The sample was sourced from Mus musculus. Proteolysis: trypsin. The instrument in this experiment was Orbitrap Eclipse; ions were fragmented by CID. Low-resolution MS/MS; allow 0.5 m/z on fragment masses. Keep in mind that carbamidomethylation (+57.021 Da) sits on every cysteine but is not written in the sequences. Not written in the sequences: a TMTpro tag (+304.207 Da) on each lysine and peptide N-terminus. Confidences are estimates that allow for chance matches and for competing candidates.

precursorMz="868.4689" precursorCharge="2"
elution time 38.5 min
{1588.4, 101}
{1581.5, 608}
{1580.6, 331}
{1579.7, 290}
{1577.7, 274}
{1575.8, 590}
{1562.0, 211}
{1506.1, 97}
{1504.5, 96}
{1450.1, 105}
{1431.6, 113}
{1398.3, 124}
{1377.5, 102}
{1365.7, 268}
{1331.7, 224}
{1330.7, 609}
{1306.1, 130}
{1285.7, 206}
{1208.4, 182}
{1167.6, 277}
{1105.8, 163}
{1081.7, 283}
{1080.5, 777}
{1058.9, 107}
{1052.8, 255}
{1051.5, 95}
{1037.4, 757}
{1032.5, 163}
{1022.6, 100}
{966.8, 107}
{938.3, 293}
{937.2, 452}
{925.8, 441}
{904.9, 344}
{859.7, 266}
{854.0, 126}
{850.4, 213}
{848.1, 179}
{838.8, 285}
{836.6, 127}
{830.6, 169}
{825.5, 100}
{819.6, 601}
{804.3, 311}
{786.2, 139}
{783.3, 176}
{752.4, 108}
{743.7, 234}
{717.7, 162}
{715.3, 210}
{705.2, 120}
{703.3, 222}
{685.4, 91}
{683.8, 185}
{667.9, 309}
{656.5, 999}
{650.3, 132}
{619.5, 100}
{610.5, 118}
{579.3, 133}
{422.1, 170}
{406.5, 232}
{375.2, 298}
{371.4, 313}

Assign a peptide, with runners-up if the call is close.
  TYSPGLQGQEPVR (99%)

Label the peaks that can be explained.
371.4 → y3
685.4 → y6
1080.5 → y10
1167.6 → y11
1330.7 → y12
656.5 → b3
1051.5 → b7
1365.7 → b10
859.7 → prec-H2O++
1081.7 → y10 isotope
1331.7 → y12 isotope

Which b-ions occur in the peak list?
b3, b7 and b10.

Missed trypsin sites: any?
Missed cleavages: none.